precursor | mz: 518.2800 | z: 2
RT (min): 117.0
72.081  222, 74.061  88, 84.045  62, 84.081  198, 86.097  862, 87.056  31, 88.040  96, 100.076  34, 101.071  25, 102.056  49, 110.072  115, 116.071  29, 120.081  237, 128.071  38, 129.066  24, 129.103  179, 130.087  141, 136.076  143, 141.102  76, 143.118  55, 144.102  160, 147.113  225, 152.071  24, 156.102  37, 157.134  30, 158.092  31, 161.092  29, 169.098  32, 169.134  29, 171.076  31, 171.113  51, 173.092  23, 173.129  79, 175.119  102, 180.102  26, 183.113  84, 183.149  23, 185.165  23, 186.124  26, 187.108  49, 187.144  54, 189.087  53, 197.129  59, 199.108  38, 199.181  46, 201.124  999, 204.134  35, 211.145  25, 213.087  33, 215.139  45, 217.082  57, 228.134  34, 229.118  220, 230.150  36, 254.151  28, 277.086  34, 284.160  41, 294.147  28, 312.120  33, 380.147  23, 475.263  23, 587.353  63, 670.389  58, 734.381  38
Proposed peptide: STIM(ox)GLLER [0.98]
Modifications: oxidation on M4 | Share of listed intensity explained: 25% | Bonds covered: 4 of 8
Fragment annotation:
ion	m/z
immonium T	74.06
immonium E-H2O	84.05
immonium L/I	86.10
immonium E	102.06
y(1)-NH3	158.09
a(2)	161.09
b(2)-H2O	171.08
y(1)	175.12
b(2)	189.09
b(3)-H2O	284.16
y(5)	587.35
y(6)-CH4SO	670.39
y(6)	734.38

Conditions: Species in the dataset: Caenorhabditis elegans and Homo sapiens. The protein sample was treated with trypsin for digestion. The instrument in this experiment was Q Exactive HF; ions were fragmented by HCD.